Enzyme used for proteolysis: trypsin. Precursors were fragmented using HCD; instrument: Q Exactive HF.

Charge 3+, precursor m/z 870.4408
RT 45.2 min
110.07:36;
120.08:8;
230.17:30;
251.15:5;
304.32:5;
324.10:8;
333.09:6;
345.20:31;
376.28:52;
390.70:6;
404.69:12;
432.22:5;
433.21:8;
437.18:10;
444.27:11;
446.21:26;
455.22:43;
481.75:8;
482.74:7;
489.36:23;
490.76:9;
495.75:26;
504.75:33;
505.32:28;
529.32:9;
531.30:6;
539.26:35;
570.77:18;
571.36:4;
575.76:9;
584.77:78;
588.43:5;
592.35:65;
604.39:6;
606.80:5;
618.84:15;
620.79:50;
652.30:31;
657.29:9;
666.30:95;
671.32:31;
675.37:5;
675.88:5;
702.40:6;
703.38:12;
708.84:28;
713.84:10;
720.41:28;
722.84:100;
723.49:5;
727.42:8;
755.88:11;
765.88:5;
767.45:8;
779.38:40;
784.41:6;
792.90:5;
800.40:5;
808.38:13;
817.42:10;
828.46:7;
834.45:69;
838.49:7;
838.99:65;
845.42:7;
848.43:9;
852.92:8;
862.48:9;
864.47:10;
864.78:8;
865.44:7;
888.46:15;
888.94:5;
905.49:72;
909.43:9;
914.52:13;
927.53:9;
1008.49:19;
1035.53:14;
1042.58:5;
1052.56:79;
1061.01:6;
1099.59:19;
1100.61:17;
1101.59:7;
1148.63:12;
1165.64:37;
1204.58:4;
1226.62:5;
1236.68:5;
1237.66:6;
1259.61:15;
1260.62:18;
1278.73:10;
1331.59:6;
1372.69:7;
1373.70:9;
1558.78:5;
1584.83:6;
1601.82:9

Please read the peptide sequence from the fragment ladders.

With a charge of 3+, the precursor at m/z 870.4408 amounts to 2608.301 Da as a neutral molecule.

The y-ion series, read from the C-terminus, with a start of 19.018 (water plus a proton):
y1 376.28: +357.26 = K(+229.16)
y2 505.32: +129.04 = E
y3 592.35: +87.03 = S
y4 720.41: +128.06 = Q
y5 834.45: +114.04 = N
y6 905.49: +71.04 = A
y7 1052.56: +147.07 = F
y8 1165.64: +113.08 = L/I
y9 1278.73: +113.09 = L/I
y11 1601.82: +323.09 = perhaps C(+57.02) + Y (order unknown)
What remains between the final y ion and the whole peptide (MH+)? 1007.49 = an unassigned stretch

b ions read from the N-terminal end; the starting point is a proton (1.007):
b1 345.20: +344.19 = D with the terminal +229.16
b ion 671.32: +326.12 = possibly Y + Y
b ion 808.38: +137.06 = H
b ion 909.43: +101.05 = T
b ion 1008.49: +99.06 = V
b ion 1331.59: +323.10 = perhaps C(+57.02) + Y (order unknown)

What the steps support is (+229.16)-D<gap 326.12>HTV<gap 323.10>LLFANQSEK(+229.16); they leave the rest open. Leu and Ile weigh the same, so both are written L.

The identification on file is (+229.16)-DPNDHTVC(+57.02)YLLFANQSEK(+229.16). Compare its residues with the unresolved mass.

326.12 = PND (calculated 326.123)
323.10 = C(+57.02)Y (calculated 323.094)
Peptide mass: 2608.300 Da (calculated).

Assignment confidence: confident
Peaks accounted for: 722.84 [b10++] | 666.30 [b9++] | 1052.56 [y7+] | 584.77 [b8++] | 905.49 [y6+] | 834.45 [y5+] | 592.35 [y3+] | 376.28 [y1+] | 455.22 [b6++] | 779.38 [b11++] | 1165.64 [y8+] | 110.07 [immonium H] | 539.26 [b3-NH3+] | 504.75 [b7++] | 345.20 [b1+] | 671.32 [b4+] | 230.17 [whole tag] | 720.41 [y4+] | 505.32 [y2+] | 446.21 [b6-H2O++] | 495.75 [b7-H2O++] | 1008.49 [b7+] | 888.46 [y6-NH3+] | 1035.53 [y7-NH3+] | 808.38 [b5+] | 1148.63 [y8-NH3+] | 703.38 [y4-NH3+] | 404.69 [b5++] | 437.18 [int(C(+57.02)YL)] | 817.42 [y5-NH3+] | 713.84 [b10-H2O++] | 1278.73 [y9+] | 657.29 [b9-H2O++] | 909.43 [b6+] | 575.76 [b8-H2O++] | 1601.82 [y11+] | 324.10 [int(C(+57.02)Y)] | 852.92 [b12++] | 120.08 [immonium F] | 702.40 [y4-H2O+] | 1331.59 [b9+] | 792.90 [y11-NH3++]
Further peaks fit a co-eluting peptide: (+229.16)-VDSPVTVC(+57.02)GDIHGQFYDLK(+229.16) (3+, m/z 870.13): 444.27 [b2+] | 489.36 [y2+] | 604.39 [y3+] | 727.42 [b5+] | 767.45 [y4+] | 828.46 [b6+] | 914.52 [y5+] | 927.53 [b7+] | 1042.58 [y6+] | 1259.61 [b10+]